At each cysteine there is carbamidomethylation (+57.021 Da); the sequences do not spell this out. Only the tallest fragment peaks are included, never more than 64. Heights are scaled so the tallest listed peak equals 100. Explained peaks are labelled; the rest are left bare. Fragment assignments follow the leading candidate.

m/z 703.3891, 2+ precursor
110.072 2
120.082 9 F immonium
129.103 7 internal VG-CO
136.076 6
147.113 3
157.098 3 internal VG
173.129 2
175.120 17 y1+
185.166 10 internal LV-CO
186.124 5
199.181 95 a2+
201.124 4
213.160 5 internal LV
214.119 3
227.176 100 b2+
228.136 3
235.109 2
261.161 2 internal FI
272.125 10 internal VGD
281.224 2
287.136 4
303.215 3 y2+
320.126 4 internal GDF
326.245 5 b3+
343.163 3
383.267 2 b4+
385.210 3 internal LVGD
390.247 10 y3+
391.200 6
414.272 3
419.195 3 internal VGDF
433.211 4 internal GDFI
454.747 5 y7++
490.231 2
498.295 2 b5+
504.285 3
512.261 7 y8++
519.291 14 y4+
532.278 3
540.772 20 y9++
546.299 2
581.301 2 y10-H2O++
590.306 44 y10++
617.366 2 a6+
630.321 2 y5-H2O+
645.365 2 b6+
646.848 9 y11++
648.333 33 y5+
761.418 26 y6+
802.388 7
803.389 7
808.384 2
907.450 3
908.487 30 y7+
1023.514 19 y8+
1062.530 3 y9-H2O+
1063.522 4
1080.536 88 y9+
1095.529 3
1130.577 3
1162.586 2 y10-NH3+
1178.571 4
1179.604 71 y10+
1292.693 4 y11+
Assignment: LLVGDFIEESKR
Posterior probability: 0.99
Modified residues: none | Elemental formula: C63H104N16O20 | Backbone bonds with an ion: 11 of 11 | Species: Homo sapiens | Precursor neutral mass: 1404.764 Da | Residues the ladder does not order: none

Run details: The material is from Homo sapiens. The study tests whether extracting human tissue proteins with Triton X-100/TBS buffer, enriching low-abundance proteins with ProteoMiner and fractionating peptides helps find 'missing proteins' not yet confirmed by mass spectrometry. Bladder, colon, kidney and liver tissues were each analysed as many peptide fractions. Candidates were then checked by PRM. Sample details: material: bladder tissue; method: LC-MS/MS, Q Exactive HF. The digest was prepared with trypsin. The technique used to fragment the peptides was HCD.